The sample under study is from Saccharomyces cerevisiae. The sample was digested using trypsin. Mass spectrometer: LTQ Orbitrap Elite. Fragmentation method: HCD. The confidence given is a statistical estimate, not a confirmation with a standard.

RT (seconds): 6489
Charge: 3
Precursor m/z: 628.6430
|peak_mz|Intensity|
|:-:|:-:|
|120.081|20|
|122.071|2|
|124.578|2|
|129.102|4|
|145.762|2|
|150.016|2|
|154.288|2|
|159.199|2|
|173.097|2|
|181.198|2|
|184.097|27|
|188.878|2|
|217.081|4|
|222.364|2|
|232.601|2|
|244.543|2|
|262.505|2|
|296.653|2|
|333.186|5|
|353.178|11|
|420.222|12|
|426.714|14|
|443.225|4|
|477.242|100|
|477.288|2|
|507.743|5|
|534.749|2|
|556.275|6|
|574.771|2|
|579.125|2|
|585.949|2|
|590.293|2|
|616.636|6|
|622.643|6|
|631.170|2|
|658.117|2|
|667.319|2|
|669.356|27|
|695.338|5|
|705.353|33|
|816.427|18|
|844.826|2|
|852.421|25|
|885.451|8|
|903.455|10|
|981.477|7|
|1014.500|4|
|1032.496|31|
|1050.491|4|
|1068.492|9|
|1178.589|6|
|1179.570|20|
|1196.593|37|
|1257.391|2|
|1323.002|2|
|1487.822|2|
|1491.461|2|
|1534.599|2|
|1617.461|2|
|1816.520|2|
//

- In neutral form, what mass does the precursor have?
  Evaluating 3 × (m/z − 1.00728) gives 1882.907 Da.

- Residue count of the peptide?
  Peptide length = 16 residues.

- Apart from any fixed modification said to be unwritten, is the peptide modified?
  Yes, the peptide has succinylation on K11.

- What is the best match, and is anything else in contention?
  - KPNESIFSEFK[Succinyl]GSSAR (99%)

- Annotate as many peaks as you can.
  m/z 120.08: imm(F)
m/z 217.08: int. ES
m/z 333.19: y3
m/z 353.18: y6(2+)
m/z 420.22: y4
m/z 426.71: y7(2+)
m/z 443.23: b8-H2O(2+)
m/z 477.24: y5
m/z 507.74: b9-H2O(2+)
m/z 534.75: y9(2+)
m/z 556.28: b5
m/z 590.29: b10(2+)
m/z 622.64: p-H2O(3+)
m/z 669.36: b6
m/z 695.34: b11-H2O(2+)
m/z 705.35: y6
m/z 816.43: b7
m/z 852.42: y7
m/z 885.45: b8-H2O
m/z 903.46: b8
m/z 981.48: y8
m/z 1014.50: b9-H2O
m/z 1032.50: b9
m/z 1050.49: y9-H2O
m/z 1068.49: y9
m/z 1179.57: b10

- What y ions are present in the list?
  y3, y4, y5, y6, y7, y8 and y9.

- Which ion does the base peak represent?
  The peak at m/z 477.242 is assigned to y5, which represents the last 5 residues (GSSAR), charge 1+.